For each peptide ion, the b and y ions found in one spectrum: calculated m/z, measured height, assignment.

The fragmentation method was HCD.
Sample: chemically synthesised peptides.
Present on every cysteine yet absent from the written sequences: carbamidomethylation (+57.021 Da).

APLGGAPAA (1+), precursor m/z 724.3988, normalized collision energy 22
m/z:169.097 | y:10 | ann:b(2)
m/z:258.145 | y:150 | ann:y(3)
m/z:329.182 | y:30 | ann:y(4)
m/z:339.203 | y:10 | ann:b(4)
m/z:396.224 | y:60 | ann:b(5)
m/z:443.225 | y:50 | ann:y(6)
m/z:467.261 | y:999 | ann:b(6)
m/z:556.309 | y:30 | ann:y(7)
m/z:564.314 | y:30 | ann:b(7)
m/z:635.351 | y:120 | ann:b(8)
m/z:653.362 | y:30 | ann:y(8)

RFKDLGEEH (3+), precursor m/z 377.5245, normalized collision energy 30
m/z:156.077 | y:999 | ann:y(1)
m/z:274.153 | y:639 | ann:b(4)++
m/z:285.119 | y:240 | ann:y(2)
m/z:304.177 | y:300 | ann:b(2)
m/z:330.695 | y:110 | ann:b(5)++
m/z:414.162 | y:60 | ann:y(3)
m/z:432.272 | y:260 | ann:b(3)
m/z:471.183 | y:789 | ann:y(4)
m/z:488.248 | y:60 | ann:b(8)++
m/z:547.299 | y:589 | ann:b(4)
m/z:584.267 | y:170 | ann:y(5)
m/z:699.294 | y:60 | ann:y(6)
m/z:846.447 | y:30 | ann:b(7)

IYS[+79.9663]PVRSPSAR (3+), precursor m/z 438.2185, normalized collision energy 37
m/z:175.119 | y:849 | ann:y(1)
m/z:246.156 | y:40 | ann:y(2)
m/z:277.155 | y:50 | ann:b(2)
m/z:333.188 | y:40 | ann:y(3)
m/z:337.191 | y:130 | ann:y(6)++
m/z:386.725 | y:100 | ann:y(7)++
m/z:430.241 | y:280 | ann:y(4)
m/z:435.251 | y:999 | ann:y(8)++
m/z:517.273 | y:410 | ann:y(5)

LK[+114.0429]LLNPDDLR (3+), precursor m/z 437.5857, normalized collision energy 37
m/z:175.119 | y:190 | ann:y(1)
m/z:288.203 | y:999 | ann:y(2)
m/z:308.158 | y:210 | ann:y(5)++
m/z:356.229 | y:180 | ann:b(2)
m/z:403.230 | y:250 | ann:y(3)
m/z:469.313 | y:240 | ann:b(3)
m/z:518.257 | y:330 | ann:y(4)
m/z:582.397 | y:70 | ann:b(4)
m/z:615.310 | y:509 | ann:y(5)
m/z:696.440 | y:20 | ann:b(5)
m/z:729.353 | y:30 | ann:y(6)
m/z:842.437 | y:10 | ann:y(7)

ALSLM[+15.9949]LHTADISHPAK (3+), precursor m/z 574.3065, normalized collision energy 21
m/z:185.128 | y:160 | ann:b(2)
m/z:272.160 | y:20 | ann:b(3)
m/z:315.203 | y:20 | ann:y(3)
m/z:539.294 | y:20 | ann:y(5)
m/z:595.320 | y:20 | ann:y(11)++
m/z:668.838 | y:40 | ann:y(12)++
m/z:725.380 | y:80 | ann:y(13)++
m/z:768.896 | y:999 | ann:y(14)++
m/z:825.438 | y:20 | ann:y(15)++

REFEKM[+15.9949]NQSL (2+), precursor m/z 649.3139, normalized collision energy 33
m/z:132.102 | y:100 | ann:y(1)
m/z:219.134 | y:160 | ann:y(2)
m/z:286.151 | y:140 | ann:b(2)
m/z:347.193 | y:70 | ann:y(3)
m/z:419.200 | y:50 | ann:b(6)++
m/z:433.219 | y:220 | ann:b(3)
m/z:461.235 | y:70 | ann:y(4)
m/z:476.221 | y:210 | ann:b(7)++
m/z:540.251 | y:250 | ann:b(8)++
m/z:562.262 | y:999 | ann:b(4)
m/z:583.767 | y:200 | ann:b(9)++
m/z:690.357 | y:689 | ann:b(5)
m/z:837.392 | y:250 | ann:b(6)
m/z:951.435 | y:160 | ann:b(7)
m/z:1079.494 | y:40 | ann:b(8)

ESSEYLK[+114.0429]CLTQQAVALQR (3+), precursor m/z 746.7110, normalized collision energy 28
m/z:175.119 | y:140 | ann:y(1)
m/z:217.082 | y:200 | ann:b(2)
m/z:293.687 | y:30 | ann:y(5)++
m/z:303.178 | y:200 | ann:y(2)
m/z:304.114 | y:50 | ann:b(3)
m/z:393.235 | y:20 | ann:y(7)++
m/z:416.262 | y:300 | ann:y(3)
m/z:433.157 | y:120 | ann:b(4)
m/z:457.264 | y:40 | ann:y(8)++
m/z:487.299 | y:969 | ann:y(4)
m/z:507.788 | y:40 | ann:y(9)++
m/z:564.330 | y:20 | ann:y(10)++
m/z:586.367 | y:879 | ann:y(5)
m/z:596.220 | y:110 | ann:b(5)
m/z:644.346 | y:80 | ann:y(11)++
m/z:657.404 | y:999 | ann:y(6)
m/z:663.306 | y:30 | ann:b(10)++
m/z:709.304 | y:110 | ann:b(6)
m/z:727.335 | y:60 | ann:b(11)++
m/z:765.414 | y:470 | ann:y(12)++
m/z:785.463 | y:789 | ann:y(7)
m/z:791.364 | y:50 | ann:b(12)++
m/z:821.956 | y:230 | ann:y(13)++
m/z:826.883 | y:40 | ann:b(13)++
m/z:876.417 | y:30 | ann:b(14)++
m/z:903.488 | y:220 | ann:y(14)++
m/z:913.521 | y:400 | ann:y(8)
m/z:951.442 | y:80 | ann:b(7)
m/z:968.009 | y:30 | ann:y(15)++
m/z:968.478 | y:50 | ann:b(16)++
m/z:1011.525 | y:80 | ann:y(16)++
m/z:1014.569 | y:330 | ann:y(9)
m/z:1127.653 | y:70 | ann:y(10)
m/z:1224.557 | y:50 | ann:b(9)
m/z:1287.684 | y:140 | ann:y(11)
m/z:1325.604 | y:50 | ann:b(10)